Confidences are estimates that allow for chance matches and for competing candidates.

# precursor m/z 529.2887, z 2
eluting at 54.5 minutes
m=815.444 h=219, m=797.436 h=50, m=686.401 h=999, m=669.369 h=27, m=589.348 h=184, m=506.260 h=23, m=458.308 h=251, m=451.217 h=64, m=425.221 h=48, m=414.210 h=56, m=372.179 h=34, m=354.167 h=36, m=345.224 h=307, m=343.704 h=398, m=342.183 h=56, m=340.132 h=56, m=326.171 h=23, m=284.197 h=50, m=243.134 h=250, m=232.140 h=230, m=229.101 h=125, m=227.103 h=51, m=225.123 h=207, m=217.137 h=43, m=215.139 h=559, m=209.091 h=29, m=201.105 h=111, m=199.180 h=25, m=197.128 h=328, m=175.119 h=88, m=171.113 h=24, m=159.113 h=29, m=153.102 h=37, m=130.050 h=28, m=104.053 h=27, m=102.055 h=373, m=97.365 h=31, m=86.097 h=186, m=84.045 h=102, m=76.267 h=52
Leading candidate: ELEPMIIGR
Probability correct: 99%
Modified residues: none; Molecular formula: C46H80N12O14S; Cleavages seen: 7 of 8; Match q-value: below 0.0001; From protein: Phosphomethylpyrimidine synthase (thiC, A1B684); Position in protein: 188-196; Neutral mass: 1056.563 Da
Assigned peaks: 84.05 = immonium E-H2O; 86.10 = immonium L/I; 102.06 = a1; 104.05 = immonium M; 171.11 = internal IG; 175.12 = y1; 201.11 = internal PM-CO; 209.09 = internal EP-H2O; 215.14 = a2; 225.12 = b2-H2O; 227.10 = internal EP; 229.10 = internal PM; 232.14 = y2; 243.13 = b2; 284.20 = internal IIG; 342.18 = internal PMI; 343.70 = y6^2+; 345.22 = y3; 354.17 = b3-H2O; 372.18 = b3; 451.22 = b4-H2O; 458.31 = y4; 589.35 = y5; 669.37 = y6-NH3; 686.40 = y6; 797.44 = y7-H2O; 815.44 = y7

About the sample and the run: The sample was sourced from Paracoccus denitrificans SD1. The sample: material: cells. Digestion: trypsin. Instrument: Orbitrap Exploris 480, HCD.